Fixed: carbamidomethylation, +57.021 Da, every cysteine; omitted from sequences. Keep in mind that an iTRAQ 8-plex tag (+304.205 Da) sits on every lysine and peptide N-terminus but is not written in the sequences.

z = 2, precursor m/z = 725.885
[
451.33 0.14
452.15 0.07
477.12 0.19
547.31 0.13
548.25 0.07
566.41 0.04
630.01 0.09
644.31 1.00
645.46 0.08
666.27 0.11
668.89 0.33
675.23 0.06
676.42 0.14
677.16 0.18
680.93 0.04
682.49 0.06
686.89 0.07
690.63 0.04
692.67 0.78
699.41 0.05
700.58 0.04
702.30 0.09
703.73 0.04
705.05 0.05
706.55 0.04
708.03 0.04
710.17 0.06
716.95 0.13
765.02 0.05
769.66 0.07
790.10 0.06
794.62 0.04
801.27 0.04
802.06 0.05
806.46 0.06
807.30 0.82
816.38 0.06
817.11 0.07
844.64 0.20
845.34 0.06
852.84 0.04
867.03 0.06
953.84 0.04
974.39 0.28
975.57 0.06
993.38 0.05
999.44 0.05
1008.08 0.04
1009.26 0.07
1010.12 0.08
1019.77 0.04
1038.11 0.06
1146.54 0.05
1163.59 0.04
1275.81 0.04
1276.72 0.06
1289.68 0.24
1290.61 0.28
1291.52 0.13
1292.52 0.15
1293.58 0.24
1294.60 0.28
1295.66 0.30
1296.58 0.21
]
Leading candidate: GDNTDWLGIR 99%
Modified residues: only the fixed ones | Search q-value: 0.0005 | Order not shown by the fragments: G1-D2, N3-D5, L7-G8
Peak labels:
ion	m/z
y5	644.31
y8	974.39
b2	477.12
b5	807.30
b6	993.38
b8	1163.59
b9	1276.72
b4-NH3	675.23
b8-NH3	1146.54
precursor-H2O^2+	716.95
y5 M+1	645.46
y8 M+1	975.57

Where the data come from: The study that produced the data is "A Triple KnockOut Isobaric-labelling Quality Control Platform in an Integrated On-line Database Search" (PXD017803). Source species: Saccharomyces cerevisiae. Yeast digests labelled with TMTpro following the SL-TMT protocol; analysed on Orbitrap Fusion/Fusion Lumos by real-time search SPS-MS3 or high-resolution MS2. Proteolysis: trypsin. Fragmentation type: CID. Fragment masses are of low resolution, good to about 0.5 m/z.